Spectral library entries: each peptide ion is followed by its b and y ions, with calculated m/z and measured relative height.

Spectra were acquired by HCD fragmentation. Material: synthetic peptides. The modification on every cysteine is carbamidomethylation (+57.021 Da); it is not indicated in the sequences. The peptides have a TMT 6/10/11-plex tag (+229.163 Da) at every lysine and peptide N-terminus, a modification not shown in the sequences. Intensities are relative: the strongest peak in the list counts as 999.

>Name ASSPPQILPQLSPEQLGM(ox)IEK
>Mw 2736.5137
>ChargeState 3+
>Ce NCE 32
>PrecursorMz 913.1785
m/z (Th)	Height	annotation
301.207	20	b1+
376.276	170	y1+
388.239	40	b2+
475.271	220	b3+
505.318	170	y2+
532.305	20	y7++
572.324	20	b4+
618.402	110	y3+
645.352	230	y9++
688.868	60	y10++
765.438	50	y4+
797.435	509	b6+
822.459	270	y5+
857.966	240	y13++
910.520	470	b7+
914.508	20	y14++
935.543	100	y6+
1023.604	999	b8+
1063.602	50	y7+
1192.645	20	y8+
1248.715	50	b10+
1289.697	360	y9+
1361.799	50	b11+
1376.729	150	y10+
1448.831	90	b12+
1489.813	40	y11+
1714.925	110	y13+

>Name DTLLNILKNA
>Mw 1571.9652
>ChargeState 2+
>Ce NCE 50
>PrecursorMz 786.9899
m/z (Th)	Height	annotation
345.197	989	b1+
446.245	999	b2+
559.329	739	b3+
561.356	130	y3+
672.413	420	b4+
674.440	70	y4+
786.456	490	b5+
899.540	60	b6+
901.567	10	y6+

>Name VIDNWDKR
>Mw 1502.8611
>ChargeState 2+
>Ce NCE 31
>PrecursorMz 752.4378
m/z (Th)	Height	annotation
175.119	160	y1+
329.239	230	b1+
442.323	90	b2+
474.267	270	y5++
532.377	999	y2+
557.350	390	b3+
588.322	40	y7++
647.404	30	y3+
665.382	40	b7++
671.393	50	b4+
857.472	50	b5+
947.526	370	y5+
972.499	969	b6+
1062.553	100	y6+
1175.637	170	y7+
1329.757	140	b7+

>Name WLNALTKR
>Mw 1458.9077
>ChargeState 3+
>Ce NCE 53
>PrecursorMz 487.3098
m/z (Th)	Height	annotation
175.119	929	y1+
266.692	30	y2++
416.250	999	b1+
466.298	20	y6++
522.840	20	y7++
529.334	509	b2+
532.377	20	y2+
633.424	20	y3+
643.377	559	b3+
714.414	130	b4+
746.509	20	y4+
817.546	20	y5+
827.498	20	b5+
931.589	30	y6+
1044.673	30	y7+

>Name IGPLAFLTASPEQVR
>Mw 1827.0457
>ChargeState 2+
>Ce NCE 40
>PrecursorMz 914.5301
m/z (Th)	Height	annotation
175.119	729	y1+
274.187	130	y2+
343.254	999	b1+
400.276	729	b2+
402.246	490	y3+
497.328	120	b3+
531.289	40	y4+
610.413	549	b4+
628.341	370	y5+
681.450	849	b5+
715.373	220	y6+
786.410	220	y7+
828.518	569	b6+
887.458	320	y8+
941.602	250	b7+
1000.542	280	y9+
1042.650	160	b8+
1113.687	90	b9+
1147.611	300	y10+
1200.719	110	b10+
1218.648	260	y11+
1331.732	70	y12+
1426.814	20	b12+
1428.785	220	y13+
1485.806	539	y14+
1554.873	10	b13+

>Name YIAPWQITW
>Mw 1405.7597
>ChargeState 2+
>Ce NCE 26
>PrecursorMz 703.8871
m/z (Th)	Height	annotation
205.097	250	y1+
306.145	659	y2+
419.229	50	y3+
506.318	100	b2+
577.355	869	b3+
674.407	100	b4+
860.487	460	b5+
988.545	999	b6+
1101.629	769	b7+
1202.677	110	b8+

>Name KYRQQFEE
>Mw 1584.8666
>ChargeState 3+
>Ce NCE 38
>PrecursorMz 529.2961
m/z (Th)	Height	annotation
148.060	971	y1+
294.218	222	b1++
375.749	194	b2++
453.800	444	b3++
517.829	999	b4++
581.858	943	b5++
655.393	582	b6++
719.914	749	b7++
836.390	83	y6+
999.453	166	y7+

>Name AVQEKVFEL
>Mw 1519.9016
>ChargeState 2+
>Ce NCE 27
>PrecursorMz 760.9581
m/z (Th)	Height	annotation
301.207	120	b1+
400.276	120	b2+
507.821	140	b5++
528.334	60	b3+
557.355	440	b6++
630.889	500	b7++
657.377	110	b4+
695.411	999	b8++
864.539	70	y5+
993.582	50	y6+
1121.640	90	y7+
1220.709	70	y8+

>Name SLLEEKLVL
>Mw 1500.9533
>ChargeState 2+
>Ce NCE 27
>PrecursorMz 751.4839
m/z (Th)	Height	annotation
317.202	50	b1+
430.286	60	b2+
543.370	30	b3+
579.860	110	b6++
636.402	380	b7++
672.413	70	b4+
685.937	999	b8++
701.512	40	y4+
801.456	30	b5+
830.555	40	y5+
959.597	20	y6+
1072.682	20	y7+
1185.766	10	y8+

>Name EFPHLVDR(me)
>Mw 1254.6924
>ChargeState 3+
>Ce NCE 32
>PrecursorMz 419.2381
m/z (Th)	Height	annotation
189.135	380	y1+
304.162	70	y2+
327.190	40	y5++
359.213	410	b1+
370.700	120	b4++
375.716	20	y6++
403.230	380	y3+
427.242	10	b5++
506.281	999	b2+
516.314	480	y4+
603.334	100	b3+
653.373	90	y5+
740.393	20	b4+
750.426	20	y6+

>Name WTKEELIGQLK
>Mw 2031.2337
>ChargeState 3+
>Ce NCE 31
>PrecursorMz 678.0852
m/z (Th)	Height	annotation
376.276	400	y1+
416.250	150	b1+
437.781	80	b3++
489.360	250	y2+
502.302	200	b4++
517.297	70	b2+
566.824	999	b5++
617.418	100	y3+
623.366	699	b6++
674.440	639	y4+
679.908	310	b7++

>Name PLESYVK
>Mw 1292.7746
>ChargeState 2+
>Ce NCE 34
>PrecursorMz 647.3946
m/z (Th)	Height	annotation
327.223	40	b1+
376.276	999	y1+
440.307	509	b2+
475.344	440	y2+
569.350	879	b3+
656.382	390	b4+
725.440	799	y4+
819.445	350	b5+
854.482	380	y5+
918.513	320	b6+
967.566	160	y6+

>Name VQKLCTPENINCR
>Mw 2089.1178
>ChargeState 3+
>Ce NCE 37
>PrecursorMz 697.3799
m/z (Th)	Height	annotation
175.119	400	y1+
329.239	470	b1+
335.150	130	y2+
407.781	450	b3++
449.193	160	y3+
451.711	70	y7++
457.297	260	b2+
464.323	380	b4++
502.235	20	y8++
544.339	759	b5++
562.277	110	y4+
594.862	749	b6++
643.389	10	b7++
676.320	490	y5+
707.910	519	b8++
764.932	949	b9++
805.362	120	y6+
814.555	50	b3+
817.421	180	y11++
821.474	180	b10++
878.495	150	b11++
881.451	450	y12++
902.415	999	y7+
927.639	40	b4+
958.510	240	b12++
1003.463	230	y8+
1087.670	40	b5+
1163.493	340	y9+
1188.718	50	b6+
1276.577	220	y10+
1633.835	10	y11+
1761.894	30	y12+